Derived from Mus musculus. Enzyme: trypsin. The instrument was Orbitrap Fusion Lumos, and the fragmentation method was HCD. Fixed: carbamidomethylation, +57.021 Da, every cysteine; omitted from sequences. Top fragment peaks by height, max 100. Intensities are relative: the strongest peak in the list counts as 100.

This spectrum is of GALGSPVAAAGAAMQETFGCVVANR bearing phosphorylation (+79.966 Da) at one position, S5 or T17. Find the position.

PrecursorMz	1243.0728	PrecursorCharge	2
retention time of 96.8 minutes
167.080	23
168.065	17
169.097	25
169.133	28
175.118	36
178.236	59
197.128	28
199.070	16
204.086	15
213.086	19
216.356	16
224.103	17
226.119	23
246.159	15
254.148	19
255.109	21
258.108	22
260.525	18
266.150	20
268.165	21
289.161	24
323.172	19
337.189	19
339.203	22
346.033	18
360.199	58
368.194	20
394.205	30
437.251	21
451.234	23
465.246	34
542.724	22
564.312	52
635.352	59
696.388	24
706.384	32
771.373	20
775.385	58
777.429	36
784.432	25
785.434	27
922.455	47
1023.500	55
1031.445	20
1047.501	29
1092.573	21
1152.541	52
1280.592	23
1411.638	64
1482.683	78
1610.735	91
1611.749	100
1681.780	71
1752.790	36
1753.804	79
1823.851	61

What is seen for y13+ at 1482.683, y15+ at 1610.735 and y16+ at 1681.780 fits S5 and does not fit T17. Modification site S5, peptide GALGS[Phospho]PVAAAGAAMQETFGCVVANR.

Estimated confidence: high
Assignments: 175.118 [y1+ +R] | 289.161 [y2+ +N] | 360.199 [y3+ +A] | 775.385 [y7+] | 922.455 [y8+ +F] | 1023.500 [y9+ +T] | 1152.541 [y10+ +E] | 1280.592 [y11+ +Q] | 1411.638 [y12+ +M] | 1482.683 [y13+ +A] | 1610.735 [y15+ +GA] | 1681.780 [y16+ +A] | 1752.790 [y17+ +A] | 1823.851 [y18+ +A] | 368.194 [b5-H3PO4+] | 465.246 [b6-H3PO4+] | 564.312 [b7-H3PO4+] | 635.352 [b8-H3PO4+] | 706.384 [b9-H3PO4+] | 777.429 [b10-H3PO4+] | 169.133 [internal-PV-CO] | 197.128 [internal-PV] | 258.108 [internal-QE] | 268.165 [internal-PVA] | 339.203 [internal-PVAA] | 1611.749 [y15+ M+1]